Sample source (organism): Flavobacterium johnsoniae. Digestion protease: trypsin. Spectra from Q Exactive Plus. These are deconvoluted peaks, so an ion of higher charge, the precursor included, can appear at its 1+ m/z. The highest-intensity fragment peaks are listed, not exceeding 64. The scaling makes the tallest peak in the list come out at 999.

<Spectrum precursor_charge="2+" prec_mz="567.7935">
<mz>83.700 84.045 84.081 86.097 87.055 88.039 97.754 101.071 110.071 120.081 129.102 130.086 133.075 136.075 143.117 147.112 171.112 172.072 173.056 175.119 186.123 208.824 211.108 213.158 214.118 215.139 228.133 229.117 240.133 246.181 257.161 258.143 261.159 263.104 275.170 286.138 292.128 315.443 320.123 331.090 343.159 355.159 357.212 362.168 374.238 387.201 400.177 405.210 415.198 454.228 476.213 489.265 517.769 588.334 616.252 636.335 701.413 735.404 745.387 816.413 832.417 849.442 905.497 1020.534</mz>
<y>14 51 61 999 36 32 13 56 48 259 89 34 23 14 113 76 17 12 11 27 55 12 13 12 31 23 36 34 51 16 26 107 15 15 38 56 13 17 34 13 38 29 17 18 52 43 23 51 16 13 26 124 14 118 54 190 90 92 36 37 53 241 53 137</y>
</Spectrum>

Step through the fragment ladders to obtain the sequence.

Precursor record: m/z 567.7935 | charge 2+ | neutral mass 1133.572 Da.

y series (read from the C-terminus; start 19.018, water plus a proton):
y1 147.112: +128.094 = K
y2 275.170: +128.058 = Q
y3 374.238: +99.068 = V
y4 489.265: +115.027 = D
y5 636.335: +147.070 = F
y6 735.404: +99.069 = V
y7 849.442: +114.038 = N
Remainder from the last y ion to MH+: 285.14 = a gap that may be E + R, or V + W (this step gives no order)

b ions read from the N-terminal end; the starting point is a proton (1.007):
b2 173.056: +172.049 = a gap that may be D + G (this step gives no order)
b3 286.138: +113.082 = L/I
b4 400.177: +114.039 = N

Together the steps give <172.049>LNVFDVQK, with each open stretch written as its mass. Each L may be isoleucine.

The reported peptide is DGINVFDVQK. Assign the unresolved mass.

The gap of 172.049 is DG, calculated 172.048.
Whole peptide: calculated 1133.572 Da, measured 1133.572.

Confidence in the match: almost certain
What each peak is:
84.045	imm. Q-NH3
84.081	imm. K-NH3
86.097	imm. L/I
87.055	imm. N
88.039	a1
101.071	imm. Q
120.081	imm. F
129.102	y1-H2O
130.086	y1-NH3
143.117	int GI-CO
147.112	y1
171.112	int GI
173.056	b2
186.123	int NV-CO
214.118	int NV
228.133	int IN
257.161	y2-H2O
258.143	a3
263.104	int FD
275.170	y2
286.138	b3
343.159	int DVQ
357.212	y3-NH3
362.168	int VFD
374.238	y3
400.177	b4
476.213	int NVFD
489.265	y4
636.335	y5
735.404	y6
832.417	y7-NH3
849.442	y7